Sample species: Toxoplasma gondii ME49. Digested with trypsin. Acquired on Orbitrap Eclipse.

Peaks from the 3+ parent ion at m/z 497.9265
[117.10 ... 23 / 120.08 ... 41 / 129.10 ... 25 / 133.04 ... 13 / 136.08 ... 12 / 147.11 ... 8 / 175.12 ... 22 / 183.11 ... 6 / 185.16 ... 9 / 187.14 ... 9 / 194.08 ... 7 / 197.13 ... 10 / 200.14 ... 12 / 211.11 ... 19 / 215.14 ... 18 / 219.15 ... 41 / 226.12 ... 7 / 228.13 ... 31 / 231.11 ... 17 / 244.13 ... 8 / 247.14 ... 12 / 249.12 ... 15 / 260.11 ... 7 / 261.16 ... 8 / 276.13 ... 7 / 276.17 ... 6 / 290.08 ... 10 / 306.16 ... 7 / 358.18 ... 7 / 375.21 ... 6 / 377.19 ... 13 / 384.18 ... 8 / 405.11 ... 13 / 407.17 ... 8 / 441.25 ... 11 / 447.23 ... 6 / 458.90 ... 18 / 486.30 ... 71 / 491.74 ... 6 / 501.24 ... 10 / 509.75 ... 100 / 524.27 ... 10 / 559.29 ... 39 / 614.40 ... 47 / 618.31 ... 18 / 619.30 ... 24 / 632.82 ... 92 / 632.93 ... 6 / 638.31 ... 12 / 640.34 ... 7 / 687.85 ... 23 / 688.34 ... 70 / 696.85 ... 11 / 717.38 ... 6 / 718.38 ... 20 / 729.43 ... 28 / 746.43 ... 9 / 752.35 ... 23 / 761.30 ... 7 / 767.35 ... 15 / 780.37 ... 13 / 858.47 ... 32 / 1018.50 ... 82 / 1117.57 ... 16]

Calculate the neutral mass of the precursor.
In daltons, 1490.758, from (m/z − 1.00728) × 3.

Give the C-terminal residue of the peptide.
Arginine (R)

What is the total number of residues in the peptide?
Its length is 12 residues.

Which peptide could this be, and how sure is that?
VQFVC(+57.02)EDKPLTR [99%]

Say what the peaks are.
- 175.12: y1
- 276.17: y2
- 486.30: y4
- 614.40: y5
- 729.43: y6
- 858.47: y7
- 1018.50: y8
- 509.75: y8++
- 1117.57: y9
- 559.29: y9++
- 632.82: y10++
- 696.85: y11++
- 228.13: b2
- 375.21: b3
- 501.24: y8-NH3++
- 687.85: y11-H2O++
- 688.34: y11-NH3++
- 211.11: b2-NH3
- 358.18: b3-NH3
- 200.14: a2
- 187.14: internal LT-CO
- 197.13: internal LT-H2O
- 215.14: internal LT
- 219.15: internal FV-CO
- 244.13: internal DK
- 247.14: internal FV
- 260.11: internal VC(+57.02)
- 276.13: internal QF
- 290.08: internal C(+57.02)E
- 405.11: internal C(+57.02)ED
- 407.17: internal FVC(+57.02)
- 120.08: imm F
- 133.04: imm C(cam)